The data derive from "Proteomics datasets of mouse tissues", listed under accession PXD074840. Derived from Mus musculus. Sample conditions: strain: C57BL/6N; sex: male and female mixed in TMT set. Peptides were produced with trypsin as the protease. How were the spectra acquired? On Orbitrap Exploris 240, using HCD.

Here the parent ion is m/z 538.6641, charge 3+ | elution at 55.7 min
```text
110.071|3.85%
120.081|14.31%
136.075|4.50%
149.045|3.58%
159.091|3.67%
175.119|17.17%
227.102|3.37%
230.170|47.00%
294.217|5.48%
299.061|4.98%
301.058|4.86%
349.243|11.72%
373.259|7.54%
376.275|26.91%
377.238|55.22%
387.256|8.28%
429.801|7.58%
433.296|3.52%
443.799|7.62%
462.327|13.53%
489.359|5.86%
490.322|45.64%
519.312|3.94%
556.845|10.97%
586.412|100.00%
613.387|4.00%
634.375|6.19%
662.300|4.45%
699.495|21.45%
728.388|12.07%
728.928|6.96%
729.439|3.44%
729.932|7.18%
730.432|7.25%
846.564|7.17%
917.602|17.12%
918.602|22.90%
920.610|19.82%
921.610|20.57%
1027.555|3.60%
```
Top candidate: [+229.1629]-K[+229.1629]WLPELVDR (prob. 90%)
Mods: a TMT 6/10/11-plex tag on the N-terminus and a TMT 6/10/11-plex tag on K1; Elemental formula: C70[13C]8H126N16[15N]2O18; Theoretical neutral mass: 1612.9707 Da; Mass error: -0.1 ppm; Bonds covered: 6 of 8; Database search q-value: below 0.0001; From protein: Methylmalonate-semialdehyde/malonate-semialdehyde dehydrogenase [acylating], mitochondrial (Aldh6a1, Q9EQ20); Observed mass: 1612.970 Da; Stretches of unproven order: P4-E5, V7-D8
Peaks accounted for: {"159.09": "Imm-W", "175.12": "y1", "230.17": "cleaved tag", "294.22": "b1²⁺", "387.26": "b2²⁺", "443.80": "b3²⁺", "556.85": "b5²⁺", "613.39": "b6²⁺", "728.39": "y6", "1027.56": "y8"}